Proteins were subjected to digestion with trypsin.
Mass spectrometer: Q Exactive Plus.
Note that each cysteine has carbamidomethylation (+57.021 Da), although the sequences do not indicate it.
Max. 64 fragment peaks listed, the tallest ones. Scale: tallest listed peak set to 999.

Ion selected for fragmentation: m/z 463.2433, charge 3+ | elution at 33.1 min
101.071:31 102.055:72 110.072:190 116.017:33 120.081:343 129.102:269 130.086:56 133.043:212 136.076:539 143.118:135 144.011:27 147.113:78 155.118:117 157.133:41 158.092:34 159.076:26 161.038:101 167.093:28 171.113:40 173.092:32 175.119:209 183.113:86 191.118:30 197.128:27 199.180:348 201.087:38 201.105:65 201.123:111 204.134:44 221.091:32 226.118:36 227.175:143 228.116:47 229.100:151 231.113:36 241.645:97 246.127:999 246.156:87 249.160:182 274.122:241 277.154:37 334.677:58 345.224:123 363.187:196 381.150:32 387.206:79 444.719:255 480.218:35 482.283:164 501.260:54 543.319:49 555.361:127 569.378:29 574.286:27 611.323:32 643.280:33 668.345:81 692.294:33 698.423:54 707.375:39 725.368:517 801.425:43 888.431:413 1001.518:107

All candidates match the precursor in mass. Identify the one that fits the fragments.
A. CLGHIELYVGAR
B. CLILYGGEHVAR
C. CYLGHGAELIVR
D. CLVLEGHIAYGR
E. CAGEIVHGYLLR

B

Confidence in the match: secure
Peak assignments: {"imm(E)": 102.055, "imm(H)": 110.072, "a1": 133.043, "imm(Y)": 136.076, "internal VA-28": 143.118, "y1-17": 158.092, "internal VA": 171.113, "y1": 175.119, "internal LI-28": 199.180, "internal YG": 221.091, "internal LI": 227.175, "y4^2": 241.645, "a2": 246.127, "y2": 246.156, "internal LY-28": 249.160, "b2": 274.122, "internal LY": 277.154, "y6^2": 334.677, "y3": 345.224, "y7^2": 363.187, "internal GGEH": 381.150, "b3": 387.206, "y8^2": 444.719, "y4": 482.283, "y9^2": 501.260, "y5": 611.323, "y6": 668.345, "y7": 725.368, "y8": 888.431, "y9": 1001.518}